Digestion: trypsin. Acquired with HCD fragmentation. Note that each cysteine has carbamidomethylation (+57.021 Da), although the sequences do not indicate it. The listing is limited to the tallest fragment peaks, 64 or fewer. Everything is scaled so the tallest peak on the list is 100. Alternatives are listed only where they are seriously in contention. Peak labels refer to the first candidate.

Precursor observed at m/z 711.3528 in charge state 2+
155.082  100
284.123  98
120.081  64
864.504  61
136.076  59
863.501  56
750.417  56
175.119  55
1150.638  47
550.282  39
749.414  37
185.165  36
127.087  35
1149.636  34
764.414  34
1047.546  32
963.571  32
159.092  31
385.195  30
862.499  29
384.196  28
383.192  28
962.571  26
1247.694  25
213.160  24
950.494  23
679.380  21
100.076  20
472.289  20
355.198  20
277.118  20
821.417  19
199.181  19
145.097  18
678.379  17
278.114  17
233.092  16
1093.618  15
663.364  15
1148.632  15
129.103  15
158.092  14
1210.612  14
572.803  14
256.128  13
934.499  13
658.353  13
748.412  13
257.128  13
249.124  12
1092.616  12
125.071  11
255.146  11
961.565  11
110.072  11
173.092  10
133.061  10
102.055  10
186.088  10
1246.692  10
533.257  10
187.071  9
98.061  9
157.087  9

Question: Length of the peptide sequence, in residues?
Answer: The peptide has 11 residues.

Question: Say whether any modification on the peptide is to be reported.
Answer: The answer is no.

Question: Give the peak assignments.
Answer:
y_1: 175.119
y_4: 550.282
y_5: 663.364
y_6: 764.414
y_7: 950.494
y_8: 1047.546
y_9++: 572.803
b_2: 278.114
y_1-NH3: 158.092
y_4-NH3: 533.257
immonium F: 120.081
immonium Y: 136.076
immonium W: 159.092

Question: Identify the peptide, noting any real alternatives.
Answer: YNPPWTIPMFR
ID confidence: 99%
Further peaks fit a co-eluting peptide: IVFELYADVTPR, 2+, precursor 711.88. Ions: b_2 213.160, y_4 472.289, y_6 658.353, y_7 821.417, y_8 934.499, y_10 1210.612